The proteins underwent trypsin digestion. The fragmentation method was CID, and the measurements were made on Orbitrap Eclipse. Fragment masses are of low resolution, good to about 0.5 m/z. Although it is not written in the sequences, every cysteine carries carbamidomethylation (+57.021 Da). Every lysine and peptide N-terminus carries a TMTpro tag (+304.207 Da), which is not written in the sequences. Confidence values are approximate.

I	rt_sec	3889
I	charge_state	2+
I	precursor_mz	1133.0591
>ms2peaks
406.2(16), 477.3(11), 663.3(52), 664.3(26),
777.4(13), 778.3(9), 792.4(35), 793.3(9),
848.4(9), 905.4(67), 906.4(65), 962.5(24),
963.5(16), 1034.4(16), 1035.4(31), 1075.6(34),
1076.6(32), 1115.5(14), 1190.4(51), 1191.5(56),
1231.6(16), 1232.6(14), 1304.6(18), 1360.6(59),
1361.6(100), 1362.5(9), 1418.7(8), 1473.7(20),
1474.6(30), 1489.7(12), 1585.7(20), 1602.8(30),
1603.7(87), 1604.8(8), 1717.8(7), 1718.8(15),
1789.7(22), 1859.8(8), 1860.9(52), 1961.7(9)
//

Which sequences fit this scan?
TAADELGLGVEGAGNAECAR [99%]

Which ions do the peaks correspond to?
777.4 -> y7 | 848.4 -> y8 | 1034.4 -> y10 | 1190.4 -> y12 | 1360.6 -> y14 | 1473.7 -> y15 | 1602.8 -> y16 | 1717.8 -> y17 | 1859.8 -> y19 | 477.3 -> b2 | 663.3 -> b4 | 792.4 -> b5 | 962.5 -> b7 | 1075.6 -> b8 | 1231.6 -> b10 | 1115.5 -> y11-18 | 1585.7 -> y16-17 | 406.2 -> y3 or b1 | 905.4 -> b6 or y9 | 664.3 -> b4 iso1 | 793.3 -> b5 iso1 | 963.5 -> b7 iso1 | 1232.6 -> b10 iso1